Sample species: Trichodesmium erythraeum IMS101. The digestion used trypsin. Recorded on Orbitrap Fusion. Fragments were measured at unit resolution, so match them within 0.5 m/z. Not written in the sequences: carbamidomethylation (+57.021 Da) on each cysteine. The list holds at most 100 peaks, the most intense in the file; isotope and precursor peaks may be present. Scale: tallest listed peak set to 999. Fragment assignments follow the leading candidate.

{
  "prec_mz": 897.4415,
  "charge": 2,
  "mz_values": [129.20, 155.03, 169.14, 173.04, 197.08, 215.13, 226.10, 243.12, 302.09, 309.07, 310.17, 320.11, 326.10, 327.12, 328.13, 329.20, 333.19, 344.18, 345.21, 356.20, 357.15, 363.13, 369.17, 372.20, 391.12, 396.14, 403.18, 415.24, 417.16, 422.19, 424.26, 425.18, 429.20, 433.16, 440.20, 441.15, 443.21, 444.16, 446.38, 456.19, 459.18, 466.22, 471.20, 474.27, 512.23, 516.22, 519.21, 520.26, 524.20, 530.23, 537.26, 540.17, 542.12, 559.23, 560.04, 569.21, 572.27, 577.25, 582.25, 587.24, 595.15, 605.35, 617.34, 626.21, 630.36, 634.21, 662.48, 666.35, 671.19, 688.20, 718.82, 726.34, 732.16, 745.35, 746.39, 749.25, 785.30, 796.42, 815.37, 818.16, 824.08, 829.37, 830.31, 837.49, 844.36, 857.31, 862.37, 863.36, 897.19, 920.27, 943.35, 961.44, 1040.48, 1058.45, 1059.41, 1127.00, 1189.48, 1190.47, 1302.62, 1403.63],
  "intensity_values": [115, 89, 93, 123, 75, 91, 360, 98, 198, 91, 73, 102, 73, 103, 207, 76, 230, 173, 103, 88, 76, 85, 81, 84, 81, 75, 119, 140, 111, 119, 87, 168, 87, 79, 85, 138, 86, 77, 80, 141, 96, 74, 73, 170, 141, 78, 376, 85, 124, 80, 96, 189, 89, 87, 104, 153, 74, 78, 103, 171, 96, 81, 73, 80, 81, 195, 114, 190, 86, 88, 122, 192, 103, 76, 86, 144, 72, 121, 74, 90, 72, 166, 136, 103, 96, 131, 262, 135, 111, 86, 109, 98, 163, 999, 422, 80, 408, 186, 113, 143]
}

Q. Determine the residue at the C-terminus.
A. Lysine [K].

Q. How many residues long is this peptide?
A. It contains 16 residues.

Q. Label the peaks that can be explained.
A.
b2-H2O	155.03
b2	173.04
b3-H2O	226.10
y2	333.19
a4	363.13
b4	391.12
b5-H2O	474.27
y4	519.21
y4 isotope	520.26
a6	577.25
b6-H2O	587.24
b6	605.35
y5-NH3	617.34
y5	634.21
y6	749.25
b8-H2O	815.37
y7-H2O	844.36
y7	862.37
y7 isotope	863.36
y8	961.44
y9-H2O	1040.48
y9	1058.45
y9 isotope	1059.41
y10	1189.48
y10 isotope	1190.47
y11	1302.62
y12	1403.63

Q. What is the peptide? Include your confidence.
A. ATAFTIMPVLDDGEWK
Estimated confidence: very strong, 99%